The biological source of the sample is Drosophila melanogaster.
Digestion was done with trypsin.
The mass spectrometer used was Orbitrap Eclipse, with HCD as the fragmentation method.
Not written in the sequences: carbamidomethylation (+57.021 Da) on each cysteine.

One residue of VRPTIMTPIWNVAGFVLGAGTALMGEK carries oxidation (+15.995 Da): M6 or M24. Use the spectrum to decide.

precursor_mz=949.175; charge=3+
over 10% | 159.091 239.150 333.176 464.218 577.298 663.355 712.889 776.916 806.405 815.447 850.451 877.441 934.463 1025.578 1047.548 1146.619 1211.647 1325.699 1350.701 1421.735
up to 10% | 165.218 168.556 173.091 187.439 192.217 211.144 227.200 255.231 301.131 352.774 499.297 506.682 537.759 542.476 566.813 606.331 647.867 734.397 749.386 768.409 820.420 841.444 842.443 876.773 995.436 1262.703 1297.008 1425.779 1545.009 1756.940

The site turns out to be M6: VRPTIM[Oxidation]TPIWNVAGFVLGAGTALMGEK. Ion evidence (y10 at 934.463, b9 at 1025.578 and y11 at 1047.548) fits M6, not M24.

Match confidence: 99%
Explained peaks: 333.176 [y3] | 464.218 [y4] | 577.298 [y5] | 749.386 [y7] | 806.405 [y8] | 877.441 [y9] | 934.463 [y10] | 1047.548 [y11] | 1146.619 [y12] | 1350.701 [y14] | 1421.735 [y15] | 815.447 [b7] | 1025.578 [b9] | 1211.647 [b10] | 606.331 [b10 2+] | 1325.699 [b11] | 663.355 [b11 2+] | 712.889 [b12 2+] | 776.916 [b14 2+] | 850.451 [b15 2+] | 239.150 [b2-NH3] | 768.409 [b14-NH3 2+] | 841.444 [b15-H2O 2+] | 173.091 [internal TA] | 211.144 [internal PI] | 301.131 [internal WN] | 159.091 [imm(W)]